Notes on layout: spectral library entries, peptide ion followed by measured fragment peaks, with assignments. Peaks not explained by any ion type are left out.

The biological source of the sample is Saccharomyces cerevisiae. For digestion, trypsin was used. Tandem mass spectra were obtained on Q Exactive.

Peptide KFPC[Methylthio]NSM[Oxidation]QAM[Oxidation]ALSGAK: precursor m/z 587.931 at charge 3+
129.10 100 y1-H2O
147.11 10 y1
201.12 6 y2-NH3
275.17 5 y3
276.17 7 b2
362.20 26 y4
475.28 6 y5
546.32 17 y6
629.36 25 y7-CH4SO
693.36 29 y7
700.39 20 y8-CH4SO
764.39 9 y8
P(correct): 0.99

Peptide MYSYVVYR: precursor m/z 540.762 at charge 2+
104.05 50 Imm-M
136.08 36 Imm-Y
175.12 18 y1
223.11 7 int(YS-CO)
251.10 9 int(YS)
267.11 95 a2
295.11 11 b2
321.15 11 y2-NH3
338.18 7 y2
350.17 10 int(SYV)
364.13 6 b3-H2O
382.14 6 b3
437.25 15 y3
536.32 22 y4
699.38 23 y5
786.41 100 y6
949.47 26 y7
P(correct): 0.99

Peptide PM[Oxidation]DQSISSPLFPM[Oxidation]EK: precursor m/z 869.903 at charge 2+
129.10 6 y1-H2O
181.10 10 b2-CH4SO
245.09 27 b2
296.12 7 b3-CH4SO
360.12 21 b3
456.24 49 y4-CH4SO
488.18 8 b4
520.24 100 y4
575.21 7 b5
667.31 7 y5
813.44 10 y7-CH4SO
877.45 17 y7
1051.51 24 y9
1187.63 8 y11-CH4SO
P(correct): 0.99